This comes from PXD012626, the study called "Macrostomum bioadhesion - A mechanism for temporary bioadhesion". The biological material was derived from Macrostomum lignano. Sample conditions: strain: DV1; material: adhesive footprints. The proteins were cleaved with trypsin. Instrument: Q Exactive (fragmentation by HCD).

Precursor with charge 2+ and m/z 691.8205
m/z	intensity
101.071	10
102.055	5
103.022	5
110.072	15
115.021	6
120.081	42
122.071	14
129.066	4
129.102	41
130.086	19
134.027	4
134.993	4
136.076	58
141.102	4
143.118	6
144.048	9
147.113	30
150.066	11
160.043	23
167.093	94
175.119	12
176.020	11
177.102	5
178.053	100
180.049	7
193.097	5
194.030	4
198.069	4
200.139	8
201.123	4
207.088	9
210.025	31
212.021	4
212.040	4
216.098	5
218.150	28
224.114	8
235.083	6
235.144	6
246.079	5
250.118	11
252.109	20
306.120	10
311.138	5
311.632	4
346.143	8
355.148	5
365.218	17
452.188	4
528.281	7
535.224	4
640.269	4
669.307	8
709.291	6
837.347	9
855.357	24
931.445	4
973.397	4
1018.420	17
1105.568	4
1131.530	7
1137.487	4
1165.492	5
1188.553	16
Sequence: H(+57.02)GAETSSQYFAK
Chance of being right: 0.65
Other candidates: (+57.02)-HGAETSSQYFAK (0.25)
Fragment ions for the leading candidate:
101.071	10	Q immonium
102.055	5	E immonium
103.022	5	?
110.072	15	H immonium
115.021	6	?
120.081	42	F immonium
122.071	14	?
129.066	4	internal GA
129.102	41	y1-H2O
130.086	19	y1-NH3
134.027	4	?
134.993	4	?
136.076	58	Y immonium
141.102	4	?
143.118	6	?
144.048	9	?
147.113	30	y1
150.066	11	?
160.043	23	?
167.093	94	a1
175.119	12	?
176.020	11	?
177.102	5	?
178.053	100	?
180.049	7	?
193.097	5	?
194.030	4	?
198.069	4	?
200.139	8	y2-H2O
201.123	4	y2-NH3
207.088	9	?
210.025	31	?
212.021	4	?
212.040	4	?
216.098	5	internal SQ
218.150	28	y2
224.114	8	a2
235.083	6	?
235.144	6	?
246.079	5	?
250.118	11	?
252.109	20	b2
306.120	10	?
311.138	5	internal YF
311.632	4	b6-H2O^2+
346.143	8	?
355.148	5	b7-H2O^2+
365.218	17	y3
452.188	4	b4
528.281	7	y4
535.224	4	b5-H2O
640.269	4	b6
669.307	8	?
709.291	6	b7-H2O
837.347	9	b8-H2O
855.357	24	b8
931.445	4	y8
973.397	4	?
1018.420	17	b9
1105.568	4	?
1131.530	7	y10
1137.487	4	a10
1165.492	5	b10
1188.553	16	y11